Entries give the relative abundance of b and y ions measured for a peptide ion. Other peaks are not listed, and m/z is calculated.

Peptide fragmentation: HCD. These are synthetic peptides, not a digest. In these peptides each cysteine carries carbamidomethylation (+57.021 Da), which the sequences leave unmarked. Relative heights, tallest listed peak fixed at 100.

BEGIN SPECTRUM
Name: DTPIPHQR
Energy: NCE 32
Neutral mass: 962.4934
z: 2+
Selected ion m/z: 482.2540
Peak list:
175.1190 / 2 y1
217.0819 / 6 b2
269.1483 / 20 y4++
303.1775 / 2 y2
314.1347 / 5 b3
325.6903 / 1 y5++
374.2166 / 14 y6++
424.7405 / 3 y7++
427.2187 / 1 b4
440.2365 / 3 y3
537.2892 / 100 y4
650.3733 / 5 y5
747.4260 / 29 y6
END SPECTRUM

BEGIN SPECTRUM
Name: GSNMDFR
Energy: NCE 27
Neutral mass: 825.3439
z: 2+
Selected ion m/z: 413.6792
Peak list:
145.0608 / 17 b2
175.1190 / 15 y1
259.1037 / 9 b3
284.6310 / 2 y4++
322.1874 / 100 y2
341.6525 / 3 y5++
437.2143 / 53 y3
568.2548 / 33 y4
682.2977 / 51 y5
END SPECTRUM

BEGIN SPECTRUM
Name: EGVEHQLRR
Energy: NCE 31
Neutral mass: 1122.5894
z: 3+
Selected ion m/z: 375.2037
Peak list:
175.1190 / 23 y1
187.0713 / 2 b2
222.6557 / 4 y3++
286.6850 / 24 y4++
331.2201 / 1 y2
355.2144 / 92 y5++
419.7357 / 100 y6++
444.3041 / 2 y3
469.2700 / 22 y7++
475.2462 / 2 b8++
497.7807 / 30 y8++
572.3627 / 1 y4
END SPECTRUM

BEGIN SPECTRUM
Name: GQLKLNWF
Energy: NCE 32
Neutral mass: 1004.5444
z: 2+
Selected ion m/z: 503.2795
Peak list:
166.0863 / 100 y1
186.0873 / 63 b2
299.1714 / 23 b3
654.3933 / 50 b6
707.3875 / 22 y5
820.4716 / 24 y6
840.4727 / 23 b7
END SPECTRUM

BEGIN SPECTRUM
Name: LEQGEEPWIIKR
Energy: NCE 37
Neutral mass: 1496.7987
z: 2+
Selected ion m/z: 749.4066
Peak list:
175.1190 / 38 y1
243.1339 / 22 b2
303.2139 / 19 y2
371.1925 / 4 b3
406.7607 / 12 y6++
416.2980 / 29 y3
428.2140 / 2 b4
529.3820 / 18 y4
628.3433 / 1 y10++
715.4614 / 11 y5
812.5141 / 100 y6
941.5567 / 22 y7
1070.5994 / 10 y8
1127.6207 / 38 y9
1255.6793 / 12 y10
1384.7219 / 2 y11
END SPECTRUM

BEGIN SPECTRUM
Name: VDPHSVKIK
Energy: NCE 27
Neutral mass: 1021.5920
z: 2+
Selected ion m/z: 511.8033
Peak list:
147.1128 / 5 y1
215.1026 / 4 b2
260.1969 / 1 y2
356.2292 / 5 y6++
404.7556 / 100 y7++
449.2143 / 1 b4
462.2691 / 6 y8++
574.3923 / 6 y5
711.4512 / 2 y6
808.5040 / 7 y7
END SPECTRUM

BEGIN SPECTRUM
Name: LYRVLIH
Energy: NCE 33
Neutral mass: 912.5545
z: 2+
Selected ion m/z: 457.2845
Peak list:
156.0768 / 100 y1
269.1608 / 7 y2
277.1547 / 1 b2
433.2558 / 8 b3
481.3133 / 1 y4
532.3242 / 9 b4
637.4144 / 5 y5
645.4083 / 32 b5
758.4923 / 35 b6
800.4777 / 4 y6
END SPECTRUM

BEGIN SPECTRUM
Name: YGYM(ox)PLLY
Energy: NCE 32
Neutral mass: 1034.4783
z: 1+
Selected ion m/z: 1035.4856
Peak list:
182.0812 / 6 y1
221.0921 / 16 b2
295.1652 / 23 y2
384.1554 / 100 b3
408.2493 / 4 y3
505.3021 / 47 y4
531.1908 / 53 b4
628.2436 / 6 b5
741.3276 / 15 b6
854.4117 / 9 b7
END SPECTRUM